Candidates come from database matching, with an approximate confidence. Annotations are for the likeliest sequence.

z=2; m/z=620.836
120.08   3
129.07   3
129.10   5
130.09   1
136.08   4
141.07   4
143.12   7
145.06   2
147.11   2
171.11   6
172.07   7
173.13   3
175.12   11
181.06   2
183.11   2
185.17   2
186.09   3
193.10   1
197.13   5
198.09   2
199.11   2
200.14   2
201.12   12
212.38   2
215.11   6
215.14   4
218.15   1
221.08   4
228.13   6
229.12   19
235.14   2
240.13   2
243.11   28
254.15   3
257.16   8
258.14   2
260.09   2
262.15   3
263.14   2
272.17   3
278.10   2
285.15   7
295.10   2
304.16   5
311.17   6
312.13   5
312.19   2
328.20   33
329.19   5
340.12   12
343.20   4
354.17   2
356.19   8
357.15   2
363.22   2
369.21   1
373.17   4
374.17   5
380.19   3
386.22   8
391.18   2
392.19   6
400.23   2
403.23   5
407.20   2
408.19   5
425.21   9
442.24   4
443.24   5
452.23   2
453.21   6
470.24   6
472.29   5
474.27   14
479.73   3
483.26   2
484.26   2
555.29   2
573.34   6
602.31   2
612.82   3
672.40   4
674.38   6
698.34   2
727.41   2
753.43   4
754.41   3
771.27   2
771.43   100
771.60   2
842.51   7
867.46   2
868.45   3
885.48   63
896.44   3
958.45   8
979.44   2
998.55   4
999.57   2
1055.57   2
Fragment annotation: 129.07 [b2]; 143.12 [internal-GI-28]; 171.11 [internal-GI]; 172.07 [internal-GGG]; 173.13 [internal-TV-28]; 175.12 [y1]; 183.11 [internal-TV-18]; 186.09 [b3]; 199.11 [internal-PT]; 200.14 [internal-IN-28]; 201.12 [internal-TV]; 215.11 [a4]; 228.13 [internal-IN]; 229.12 [internal-VE]; 243.11 [b4]; 285.15 [internal-GIN]; 304.16 [y2]; 328.20 [a5]; 356.19 [b5]; 386.22 [y7(2+)]; 403.23 [y3]; 442.24 [a6]; 443.24 [y8(2+)]; 452.23 [b6-18]; 453.21 [b6-17]; 470.24 [b6]; 474.27 [y4]; 573.34 [y5]; 674.38 [y6]; 753.43 [y7-18]; 754.41 [y7-17]; 771.43 [y7]; 867.46 [y8-18]; 868.45 [y8-17]; 885.48 [y8]; 998.55 [y9]
Candidate sequences:
- AGGGINPTVAVER (prob. 99%)
Modifications: none
Molecular formula: C52H89N17O18
Monoisotopic mass: 1239.6571 Da
Matched intensity: 66%
Peptide ends: one end was not made by the enzyme
Order taken from the database: A1-G2

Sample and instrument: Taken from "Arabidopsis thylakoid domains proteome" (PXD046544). The specimen is from Arabidopsis thaliana. Sample conditions: strain: Col-0; genotype: wild type; material: thylakoid stroma lamellae fraction. The peptides result from digestion with trypsin. Data were collected with HCD fragmentation on Q Exactive.